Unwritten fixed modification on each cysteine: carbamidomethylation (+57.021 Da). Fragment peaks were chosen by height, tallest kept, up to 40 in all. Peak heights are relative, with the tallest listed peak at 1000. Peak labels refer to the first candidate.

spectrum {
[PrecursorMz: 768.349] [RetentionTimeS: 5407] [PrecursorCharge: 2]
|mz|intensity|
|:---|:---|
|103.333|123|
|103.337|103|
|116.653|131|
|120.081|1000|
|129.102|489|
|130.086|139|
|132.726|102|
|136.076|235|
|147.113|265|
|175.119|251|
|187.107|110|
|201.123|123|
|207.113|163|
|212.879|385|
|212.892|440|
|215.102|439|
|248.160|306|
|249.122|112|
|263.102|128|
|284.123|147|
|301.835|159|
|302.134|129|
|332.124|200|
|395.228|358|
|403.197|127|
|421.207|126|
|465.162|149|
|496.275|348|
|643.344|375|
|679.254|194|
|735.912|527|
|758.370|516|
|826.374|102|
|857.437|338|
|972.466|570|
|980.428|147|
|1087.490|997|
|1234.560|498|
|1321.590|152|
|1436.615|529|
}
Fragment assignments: 147.113 [y1 +K], 248.160 [y2 +T], 395.228 [y3 +F], 496.275 [y4 +T], 643.344 [y5 +F], 758.370 [y6 +D], 857.437 [y7 +V], 972.466 [y8 +D], 1087.490 [y9 +D], 1234.560 [y10 +F], 1321.590 [y11 +S], 1436.615 [y12 +D], 215.102 [b2 +VD], 302.134 [b3 +S], 679.254 [b6 +FDD], 129.102 [y1-H2O], 130.086 [y1-NH3], 284.123 [b3-H2O], 187.107 [a2], 249.122 [internal FT], 263.102 [internal FD], 465.162 [internal DSFD], 120.081 [imm(F)]
Candidates:
1) VDSFDDVDFTFTK - 99%
Elemental formula: C70H98N14O25 | Calculated mass: 1534.6828 Da | Explained intensity: 71% | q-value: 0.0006 | Neutral mass: 1534.683 Da | Termini: one end was not made by the enzyme | Residues the ladder does not order: none

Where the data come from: In terms of species, the sample is from Stylophora pistillata. Sample details: material: skeleton (cleaned skeletal powder); treatment: BS3 cross-linking; extract: EDTA-soluble skeletal organic matrix. Protease for the digest: trypsin. Instrument used: Q Exactive HF.